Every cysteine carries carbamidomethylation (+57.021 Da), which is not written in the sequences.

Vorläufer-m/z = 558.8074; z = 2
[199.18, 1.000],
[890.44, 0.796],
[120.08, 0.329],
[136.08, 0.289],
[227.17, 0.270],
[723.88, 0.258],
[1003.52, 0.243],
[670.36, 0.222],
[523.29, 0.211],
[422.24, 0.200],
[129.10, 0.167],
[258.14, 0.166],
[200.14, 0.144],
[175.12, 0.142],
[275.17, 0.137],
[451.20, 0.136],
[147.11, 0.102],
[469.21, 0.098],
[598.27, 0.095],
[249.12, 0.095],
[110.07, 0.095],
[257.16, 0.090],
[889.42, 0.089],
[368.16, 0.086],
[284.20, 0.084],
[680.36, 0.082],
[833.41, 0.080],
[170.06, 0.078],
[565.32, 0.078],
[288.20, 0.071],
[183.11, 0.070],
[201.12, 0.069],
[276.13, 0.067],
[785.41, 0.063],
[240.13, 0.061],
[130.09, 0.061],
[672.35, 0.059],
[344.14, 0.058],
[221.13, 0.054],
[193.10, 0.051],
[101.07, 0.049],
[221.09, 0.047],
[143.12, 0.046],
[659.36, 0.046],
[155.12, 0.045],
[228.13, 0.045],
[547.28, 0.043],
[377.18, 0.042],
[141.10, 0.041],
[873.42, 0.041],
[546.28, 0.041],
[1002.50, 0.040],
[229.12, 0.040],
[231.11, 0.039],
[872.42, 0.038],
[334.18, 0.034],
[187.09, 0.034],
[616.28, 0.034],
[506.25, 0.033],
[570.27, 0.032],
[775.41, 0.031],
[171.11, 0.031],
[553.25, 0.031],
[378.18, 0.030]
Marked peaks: 147.11 y1 +K, 275.17 y2 +Q, 422.24 y3 +F, 523.29 y4 +T, 670.36 y5 +F, 833.41 y6 +Y, 890.44 y7 +G, 1003.52 y8 +L, 227.17 b2 +IL, 284.20 b3 +G, 129.10 y1-H2O, 130.09 y1-NH3, 257.16 y2-H2O, 258.14 y2-NH3, 506.25 y4-NH3, 872.42 y7-H2O, 873.42 y7-NH3, 199.18 a2, 143.12 internal LG-CO, 171.11 internal LG, 193.10 internal GY-CO, 221.09 internal GY, 221.13 internal FT-CO, 231.11 internal FT-H2O, 249.12 internal FT, 276.13 internal FQ, 334.18 internal LGY, 368.16 internal GYF, 377.18 internal TFQ, 469.21 internal GYFT, 101.07 Q immonium, 120.08 F immonium, 136.08 Y immonium
Peptide: ILGYFTFQK (very high)
Modifications: none; Formula: C56H81N11O13; Calculated monoisotopic mass: 1115.6015 Da; Precursor mass error: -1.1 ppm; Share of listed intensity explained: 71%; Backbone bonds with an ion: 8 of 8; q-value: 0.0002; Source protein: ATP-binding cassette sub-family G member 5 (Abcg5, Q99PE8); Protein positions: 562-570; Precursor neutral mass: 1115.600 Da

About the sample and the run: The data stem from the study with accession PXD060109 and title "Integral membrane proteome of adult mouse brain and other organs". The sample was obtained from Mus musculus. Label-free quantitative proteomics of integral membrane fractions from brain and other organs of adult wild-type mice, used to compare the abundance of calcium transport systems (PMCA, NCX, SERCA) across tissues. There is one run per tissue. The sample: genotype: wild type; material: intestine; extract: integral membrane fraction (carbonate-extracted); time: adult. The proteins were cleaved with trypsin.